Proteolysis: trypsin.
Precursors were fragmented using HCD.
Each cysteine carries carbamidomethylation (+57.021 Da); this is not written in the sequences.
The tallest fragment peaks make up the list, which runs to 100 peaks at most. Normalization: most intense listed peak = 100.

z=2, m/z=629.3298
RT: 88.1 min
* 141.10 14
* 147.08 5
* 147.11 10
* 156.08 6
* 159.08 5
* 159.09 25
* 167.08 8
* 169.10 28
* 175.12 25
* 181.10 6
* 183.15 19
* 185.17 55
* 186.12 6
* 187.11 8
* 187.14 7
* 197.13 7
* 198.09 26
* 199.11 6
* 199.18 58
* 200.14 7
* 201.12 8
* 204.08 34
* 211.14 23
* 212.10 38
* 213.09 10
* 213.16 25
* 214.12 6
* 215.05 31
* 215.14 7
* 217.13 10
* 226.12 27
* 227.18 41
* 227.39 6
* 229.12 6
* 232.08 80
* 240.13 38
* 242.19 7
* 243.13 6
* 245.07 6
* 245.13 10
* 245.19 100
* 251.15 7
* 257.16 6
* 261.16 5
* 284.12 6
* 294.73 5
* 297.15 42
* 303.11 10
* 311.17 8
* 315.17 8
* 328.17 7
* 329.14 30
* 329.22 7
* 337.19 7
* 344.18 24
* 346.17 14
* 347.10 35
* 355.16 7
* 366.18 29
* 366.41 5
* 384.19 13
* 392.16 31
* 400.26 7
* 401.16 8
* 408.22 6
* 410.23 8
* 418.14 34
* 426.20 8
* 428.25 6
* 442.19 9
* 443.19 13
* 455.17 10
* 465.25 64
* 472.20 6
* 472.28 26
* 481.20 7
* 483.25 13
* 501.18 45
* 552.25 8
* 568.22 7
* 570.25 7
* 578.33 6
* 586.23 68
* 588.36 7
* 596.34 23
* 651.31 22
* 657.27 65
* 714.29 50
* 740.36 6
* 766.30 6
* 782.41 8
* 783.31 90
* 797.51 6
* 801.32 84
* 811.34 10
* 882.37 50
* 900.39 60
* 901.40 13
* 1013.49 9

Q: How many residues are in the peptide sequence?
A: 13 residues long.

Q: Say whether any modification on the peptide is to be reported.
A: No modification to report.

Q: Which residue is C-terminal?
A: L/I, that is, leucine or isoleucine.

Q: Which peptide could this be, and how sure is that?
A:
1. ACADPAAGSVILL | 0.99

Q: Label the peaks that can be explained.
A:
mz,ion
204.08,a2
227.18,y2-H2O
232.08,b2
240.13,internal PAA
245.19,y2
297.15,internal PAAG
303.11,b3
315.17,internal AGSV
347.10,internal CAD
355.16,internal ADPA
384.19,internal PAAGS
418.14,b4
483.25,internal PAAGSV
568.22,b6-H2O
586.23,b6
657.27,b7
714.29,b8
783.31,b9-H2O
801.32,b9
882.37,b10-H2O
900.39,b10

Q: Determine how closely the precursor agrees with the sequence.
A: Using the theoretical m/z of 629.3290, one obtains an error of +1.3 ppm.

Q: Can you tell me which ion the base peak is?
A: m/z 245.19 is labelled y2, which refers to the last 2 residues (LL), charge 1+.